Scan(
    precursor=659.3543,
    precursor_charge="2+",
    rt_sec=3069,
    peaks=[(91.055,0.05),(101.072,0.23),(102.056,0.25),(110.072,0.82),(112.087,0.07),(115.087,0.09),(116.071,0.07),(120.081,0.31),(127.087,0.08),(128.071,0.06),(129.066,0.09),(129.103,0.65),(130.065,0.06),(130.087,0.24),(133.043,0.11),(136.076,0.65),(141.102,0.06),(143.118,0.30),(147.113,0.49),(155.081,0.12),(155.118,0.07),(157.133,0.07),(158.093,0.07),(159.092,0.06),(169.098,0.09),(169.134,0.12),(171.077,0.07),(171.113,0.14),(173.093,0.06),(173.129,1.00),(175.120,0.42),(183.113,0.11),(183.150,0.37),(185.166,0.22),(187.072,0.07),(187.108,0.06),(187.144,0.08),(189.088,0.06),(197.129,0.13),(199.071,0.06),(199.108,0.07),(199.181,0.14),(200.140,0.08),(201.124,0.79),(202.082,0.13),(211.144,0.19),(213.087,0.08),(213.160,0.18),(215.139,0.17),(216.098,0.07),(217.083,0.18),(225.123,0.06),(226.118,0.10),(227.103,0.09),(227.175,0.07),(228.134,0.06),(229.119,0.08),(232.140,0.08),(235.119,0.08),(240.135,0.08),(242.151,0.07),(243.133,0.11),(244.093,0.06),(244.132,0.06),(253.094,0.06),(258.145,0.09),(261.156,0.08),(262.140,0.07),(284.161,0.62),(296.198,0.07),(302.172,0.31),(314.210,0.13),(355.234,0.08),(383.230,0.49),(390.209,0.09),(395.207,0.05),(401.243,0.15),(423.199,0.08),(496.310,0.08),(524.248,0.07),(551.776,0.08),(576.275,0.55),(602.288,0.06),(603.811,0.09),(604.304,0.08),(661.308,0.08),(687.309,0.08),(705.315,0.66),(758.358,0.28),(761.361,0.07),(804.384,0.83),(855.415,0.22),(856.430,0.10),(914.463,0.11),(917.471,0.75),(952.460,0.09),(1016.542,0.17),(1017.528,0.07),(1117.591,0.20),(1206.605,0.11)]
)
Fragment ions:
imm. E 102.06
imm. R-NH3 112.09
y1-NH3 158.09
a2 173.13
y1 175.12
b2-H2O 183.11
int(VL-CO) 185.17
int(EG) 187.07
int(IT-CO) 187.14
int(IT-H2O) 197.13
b2 201.12
int(VL) 213.16
int(IT) 215.14
int(NT) 216.10
int(VE) 229.12
int(EN) 244.09
b3-H2O 284.16
int(ITV-H2O) 296.20
b3 302.17
int(ITV) 314.21
b4-H2O 383.23
y3 390.21
b4 401.24
b5-H2O 496.31
y5 576.28
y6-H2O 687.31
y6 705.32
y7 804.38
y8 917.47
y9 1016.54
y10 1117.59
Rank 1: SITVLVEGENTR [very strong, 99%]
Calculated mass: 1316.6936 Da; Cleavages seen: 8 of 11; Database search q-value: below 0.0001; Species: Homo sapiens; Observed mass: 1316.694 Da; Order not shown by the fragments: S1-I2, G8-E9, N10-T11

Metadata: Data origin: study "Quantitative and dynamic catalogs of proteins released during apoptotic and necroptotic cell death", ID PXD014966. Species sampled: Homo sapiens. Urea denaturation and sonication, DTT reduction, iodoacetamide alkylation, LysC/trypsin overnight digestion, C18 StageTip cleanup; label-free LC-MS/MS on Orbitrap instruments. The sample: treatment: vehicle (DMSO); time: 7 h; method: label-free. Proteins were proteolysed with trypsin. Spectra were acquired by HCD fragmentation.